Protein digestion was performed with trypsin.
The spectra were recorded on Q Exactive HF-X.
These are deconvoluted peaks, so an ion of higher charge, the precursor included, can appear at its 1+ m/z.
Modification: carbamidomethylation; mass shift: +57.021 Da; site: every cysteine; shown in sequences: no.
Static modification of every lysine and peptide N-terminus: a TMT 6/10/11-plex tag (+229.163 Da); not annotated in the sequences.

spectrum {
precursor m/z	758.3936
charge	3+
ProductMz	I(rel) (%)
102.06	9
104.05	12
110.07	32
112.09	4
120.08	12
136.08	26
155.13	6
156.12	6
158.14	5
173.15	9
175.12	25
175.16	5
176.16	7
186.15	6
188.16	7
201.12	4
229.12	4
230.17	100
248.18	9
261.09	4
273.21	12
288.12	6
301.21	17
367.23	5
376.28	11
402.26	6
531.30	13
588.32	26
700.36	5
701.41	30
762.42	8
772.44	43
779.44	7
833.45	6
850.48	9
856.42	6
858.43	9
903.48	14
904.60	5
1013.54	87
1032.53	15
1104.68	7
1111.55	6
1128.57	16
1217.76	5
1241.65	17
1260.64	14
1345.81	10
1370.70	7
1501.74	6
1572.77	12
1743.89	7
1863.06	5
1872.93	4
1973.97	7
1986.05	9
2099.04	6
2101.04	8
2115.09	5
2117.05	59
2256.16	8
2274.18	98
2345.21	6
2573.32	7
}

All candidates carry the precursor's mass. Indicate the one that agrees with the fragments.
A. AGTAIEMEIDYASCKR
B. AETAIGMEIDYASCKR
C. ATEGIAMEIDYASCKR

C: ATEGIAMEIDYASCKR.

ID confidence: 99%
Ion assignments: 102.06 [imm E]; 104.05 [imm M]; 112.09 [imm R-NH3]; 136.08 [imm Y]; 175.12 [y1]; 201.12 [internal ID-CO]; 229.12 [internal ID]; 230.17 [intact tag]; 261.09 [internal ME]; 273.21 [a1]; 288.12 [internal TEG]; 301.21 [b1]; 402.26 [b2]; 531.30 [b3]; 588.32 [b4]; 701.41 [b5]; 762.42 [y4-NH3]; 772.44 [b6]; 779.44 [y4]; 833.45 [y5-NH3]; 850.48 [y5]; 903.48 [b7]; 1013.54 [y6]; 1032.53 [b8]; 1111.55 [y7-NH3]; 1128.57 [y7]; 1241.65 [y8]; 1260.64 [b10]; 1370.70 [y9]; 1501.74 [y10]; 1572.77 [y11]